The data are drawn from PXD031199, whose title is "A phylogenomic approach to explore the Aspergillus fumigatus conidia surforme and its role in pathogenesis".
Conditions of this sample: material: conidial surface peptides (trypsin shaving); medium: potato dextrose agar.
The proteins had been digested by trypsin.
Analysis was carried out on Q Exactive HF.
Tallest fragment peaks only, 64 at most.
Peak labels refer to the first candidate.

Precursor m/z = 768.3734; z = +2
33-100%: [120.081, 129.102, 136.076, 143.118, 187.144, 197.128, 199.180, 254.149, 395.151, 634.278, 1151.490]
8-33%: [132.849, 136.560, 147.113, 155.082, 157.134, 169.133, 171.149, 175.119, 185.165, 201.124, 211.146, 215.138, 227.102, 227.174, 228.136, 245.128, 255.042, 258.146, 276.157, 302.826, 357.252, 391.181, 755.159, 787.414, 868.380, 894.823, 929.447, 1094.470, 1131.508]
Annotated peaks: b3-H2O = 254.149, imm F = 120.081, y10 = 1151.490, b2-H2O = 197.128, a2 = 187.144, y1-H2O = 129.102, y5 = 634.278, y2-H2O = 258.146, y9 = 1094.470, b2 = 215.138, y2 = 276.157, y7 = 868.380, internal PE = 227.102, y3 = 391.181, y1 = 147.113, internal GP = 155.082
Hits:
#1 LTGIGPESFGWDEK (prob. 99%)
Formula: C70H102N16O23
Calculated monoisotopic mass: 1534.7304 Da
Precursor error: +1.2 ppm
Share of listed intensity explained: 50%
Bond coverage: 8 of 13
Measured neutral mass: 1534.732 Da
Cleavage: one end was not made by the enzyme